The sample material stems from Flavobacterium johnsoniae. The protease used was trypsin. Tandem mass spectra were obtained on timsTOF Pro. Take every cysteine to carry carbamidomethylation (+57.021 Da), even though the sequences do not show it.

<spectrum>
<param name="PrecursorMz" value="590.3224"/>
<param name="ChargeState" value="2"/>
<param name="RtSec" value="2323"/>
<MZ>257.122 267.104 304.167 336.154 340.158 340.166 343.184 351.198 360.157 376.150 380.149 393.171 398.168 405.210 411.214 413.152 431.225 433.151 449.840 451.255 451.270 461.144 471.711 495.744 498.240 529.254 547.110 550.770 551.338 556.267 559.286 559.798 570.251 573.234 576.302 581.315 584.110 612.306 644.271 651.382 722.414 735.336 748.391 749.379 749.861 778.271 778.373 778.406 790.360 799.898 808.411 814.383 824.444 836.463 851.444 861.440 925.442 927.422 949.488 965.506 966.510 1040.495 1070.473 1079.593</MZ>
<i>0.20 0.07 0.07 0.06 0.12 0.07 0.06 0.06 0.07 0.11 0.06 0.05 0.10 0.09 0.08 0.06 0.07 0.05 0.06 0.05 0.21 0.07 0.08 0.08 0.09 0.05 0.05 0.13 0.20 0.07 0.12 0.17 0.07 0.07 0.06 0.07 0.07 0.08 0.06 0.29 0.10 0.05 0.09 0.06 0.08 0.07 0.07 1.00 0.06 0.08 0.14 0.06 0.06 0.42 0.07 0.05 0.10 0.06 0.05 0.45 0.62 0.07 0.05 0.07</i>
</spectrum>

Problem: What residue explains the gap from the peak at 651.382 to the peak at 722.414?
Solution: The spacing of 71.032 matches alanine (A), whose residue mass is 71.037.

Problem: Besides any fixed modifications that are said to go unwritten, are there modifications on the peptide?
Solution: Nope.

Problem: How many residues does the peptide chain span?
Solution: Residue count: 10.

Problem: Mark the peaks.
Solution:
* 451.270 = y3 +IYR
* 651.382 = y5 +TV
* 722.414 = y6 +A
* 836.463 = y7 +N
* 965.506 = y8 +E
* 529.254 = b5
* 612.306 = b6-H2O
* 824.444 = b8-H2O
* 581.315 = p-H2O^2

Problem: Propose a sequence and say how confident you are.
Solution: TIENATVIYR
Confidence in the match: firm, 99%
Probable second peptide in the scan: AANM[+15.9949]PYITER/2 at m/z 591.28, with b3 257.122, y3 405.210, y6 778.406, y7 925.442